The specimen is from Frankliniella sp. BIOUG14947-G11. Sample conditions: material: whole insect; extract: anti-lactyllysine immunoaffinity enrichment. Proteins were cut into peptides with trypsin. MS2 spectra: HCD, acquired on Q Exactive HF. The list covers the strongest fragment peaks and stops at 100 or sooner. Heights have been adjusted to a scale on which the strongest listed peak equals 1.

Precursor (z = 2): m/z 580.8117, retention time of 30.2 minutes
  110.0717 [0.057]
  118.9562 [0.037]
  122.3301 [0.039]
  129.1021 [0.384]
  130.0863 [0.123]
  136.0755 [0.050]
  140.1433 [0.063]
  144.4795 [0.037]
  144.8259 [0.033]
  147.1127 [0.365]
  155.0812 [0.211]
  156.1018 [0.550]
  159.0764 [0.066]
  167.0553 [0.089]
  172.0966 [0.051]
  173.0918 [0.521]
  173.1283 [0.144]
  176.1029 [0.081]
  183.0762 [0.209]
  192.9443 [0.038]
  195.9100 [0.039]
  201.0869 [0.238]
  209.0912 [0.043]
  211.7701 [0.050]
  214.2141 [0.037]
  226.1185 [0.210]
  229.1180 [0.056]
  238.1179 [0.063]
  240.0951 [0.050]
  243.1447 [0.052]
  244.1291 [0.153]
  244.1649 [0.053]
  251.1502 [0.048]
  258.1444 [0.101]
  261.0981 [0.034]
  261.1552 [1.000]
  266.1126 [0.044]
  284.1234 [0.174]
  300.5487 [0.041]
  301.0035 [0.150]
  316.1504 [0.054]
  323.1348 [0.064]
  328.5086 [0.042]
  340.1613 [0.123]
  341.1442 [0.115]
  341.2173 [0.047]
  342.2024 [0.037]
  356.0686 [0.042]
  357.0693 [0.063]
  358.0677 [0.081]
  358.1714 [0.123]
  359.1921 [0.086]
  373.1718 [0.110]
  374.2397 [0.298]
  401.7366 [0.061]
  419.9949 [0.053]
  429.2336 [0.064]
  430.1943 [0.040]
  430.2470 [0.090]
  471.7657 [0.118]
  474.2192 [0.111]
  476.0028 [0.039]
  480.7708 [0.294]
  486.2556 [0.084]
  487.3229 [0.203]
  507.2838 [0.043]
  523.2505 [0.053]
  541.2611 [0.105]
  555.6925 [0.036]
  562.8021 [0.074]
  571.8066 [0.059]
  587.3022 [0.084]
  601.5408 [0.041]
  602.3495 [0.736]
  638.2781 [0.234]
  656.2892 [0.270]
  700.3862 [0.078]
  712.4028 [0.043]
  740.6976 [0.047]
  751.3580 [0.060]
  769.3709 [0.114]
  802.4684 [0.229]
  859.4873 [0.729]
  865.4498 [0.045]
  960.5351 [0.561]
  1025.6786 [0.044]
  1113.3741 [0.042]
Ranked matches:
* EATGK(+72.02)DLINK 0.90
Theoretical neutral mass: 1159.6085 Da; Error: +0.3 ppm; Bond coverage: 8 of 9; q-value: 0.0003; Observed mass: 1159.609 Da; Order not fixed by the main ion series: E1-A2
Marked peaks: 147.1127 y1+ +K, 261.1552 y2+ +N, 374.2397 y3+ +I, 487.3229 y4+ +L, 602.3495 y5+ +D, 802.4684 y6+ +K(+72.02), 401.7366 y6++, 859.4873 y7+ +G, 430.2470 y7++, 960.5351 y8+ +T, 480.7708 y8++, 201.0869 b2+ +EA, 129.1021 y1-H2O+, 130.0863 y1-NH3+, 243.1447 y2-H2O+, 244.1291 y2-NH3+, 471.7657 y8-H2O++, 507.2838 y9-H2O++, 183.0762 b2-H2O+, 284.1234 b3-H2O+, 341.1442 b4-H2O+, 541.2611 b5-H2O+, 656.2892 b6-H2O+, 769.3709 b7-H2O+, 173.0918 a2+, 571.8066 precursor-H2O++, 159.0764 int TG, 229.1180 int DL, 258.1444 int GK(+72.02), 316.1504 int K(+72.02)D, 341.2173 int LIN, 342.2024 int DLI, 359.1921 int TGK(+72.02), 373.1718 int GK(+72.02)D, 429.2336 int K(+72.02)DL, 474.2192 int TGK(+72.02)D, 486.2556 int GK(+72.02)DL